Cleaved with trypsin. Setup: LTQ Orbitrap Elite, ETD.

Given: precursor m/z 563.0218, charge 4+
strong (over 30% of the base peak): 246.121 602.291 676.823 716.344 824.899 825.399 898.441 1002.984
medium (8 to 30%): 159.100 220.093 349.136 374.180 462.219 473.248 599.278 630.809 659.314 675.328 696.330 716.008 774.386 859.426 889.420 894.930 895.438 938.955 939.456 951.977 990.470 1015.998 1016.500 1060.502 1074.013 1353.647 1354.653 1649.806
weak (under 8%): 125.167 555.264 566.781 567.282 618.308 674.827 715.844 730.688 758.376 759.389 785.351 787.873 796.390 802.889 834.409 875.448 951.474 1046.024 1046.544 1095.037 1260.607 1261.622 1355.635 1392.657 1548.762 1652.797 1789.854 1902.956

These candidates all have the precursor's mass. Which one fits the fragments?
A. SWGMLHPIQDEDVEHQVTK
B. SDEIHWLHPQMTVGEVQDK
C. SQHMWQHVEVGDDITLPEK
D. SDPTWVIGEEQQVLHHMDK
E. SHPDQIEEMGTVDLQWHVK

B. The c and z ion matches total 4 for A, 29 for B, 3 for C, 7 for D and 3 for E.

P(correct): 0.99
Peaks accounted for:
ion	m/z
c2	220.093
z2	246.121
c3	349.136
z3	374.180
c4	462.219
z4	473.248
c9^2+	566.781
c9^2+ 13C	567.282
c5	599.278
z5	602.291
y5	618.308
c10^2+	630.809
z6	659.314
y6	675.328
z12^2+	676.823
c11^2+	696.330
z18^3+	716.008
z18^3+ 13C	716.344
z7	758.376
z7+1	759.389
c6	785.351
c13^2+	796.390
c14^2+	824.899
c14^2+ 13C	825.399
z8	859.426
y8	875.448
c15^2+	889.420
z15^2+	894.930
z15^2+ 13C	895.438
c7	898.441
c16^2+	938.955
c16^2+ 13C	939.456
z16^2+	951.474
z16^2+ 13C	951.977
z9	990.470
c17^2+	1002.984
z17^2+	1015.998
z17^2+ 13C	1016.500
c18^2+	1060.502
c10	1260.607
z12+1	1353.647
z12+1 13C	1354.653
z16+1	1902.956